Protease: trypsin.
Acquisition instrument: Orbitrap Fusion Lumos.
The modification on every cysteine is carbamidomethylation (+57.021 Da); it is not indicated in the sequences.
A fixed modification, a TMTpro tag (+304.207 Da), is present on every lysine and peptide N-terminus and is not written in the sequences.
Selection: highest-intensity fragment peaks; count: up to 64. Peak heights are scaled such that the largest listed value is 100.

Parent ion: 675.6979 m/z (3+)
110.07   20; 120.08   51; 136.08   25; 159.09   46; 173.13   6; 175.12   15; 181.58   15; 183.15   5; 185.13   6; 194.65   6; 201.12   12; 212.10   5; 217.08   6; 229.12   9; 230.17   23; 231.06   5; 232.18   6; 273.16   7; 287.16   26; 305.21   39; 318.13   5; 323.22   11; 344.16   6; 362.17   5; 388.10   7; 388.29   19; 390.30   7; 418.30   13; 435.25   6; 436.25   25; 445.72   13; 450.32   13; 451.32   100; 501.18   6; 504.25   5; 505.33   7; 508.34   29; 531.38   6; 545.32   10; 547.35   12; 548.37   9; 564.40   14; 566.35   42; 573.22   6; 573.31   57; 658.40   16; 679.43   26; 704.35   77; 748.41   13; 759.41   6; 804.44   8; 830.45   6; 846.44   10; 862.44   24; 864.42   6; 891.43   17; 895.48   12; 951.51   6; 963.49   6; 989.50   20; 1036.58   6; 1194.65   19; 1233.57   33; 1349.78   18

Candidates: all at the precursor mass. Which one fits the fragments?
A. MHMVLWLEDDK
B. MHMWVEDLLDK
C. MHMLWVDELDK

(B)
Matches among the b and y ions: 6 for A, 11 for B and 7 for C.

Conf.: secure, 99%
Identified fragments: y1 (451.32) | b3 (704.35) | b2 (573.31) | immonium W (159.09) | y2 (566.35) | tag ion (305.21) | b7 (1233.57) | y3 (679.43) | b2(2+) (287.16) | b1 (436.25) | immonium H (110.07) | b5 (989.50) | b4(2+) (445.72) | internal VE-CO (201.12) | a2 (545.32) | internal VE (229.12) | y6 (1036.58) | internal MW (318.13)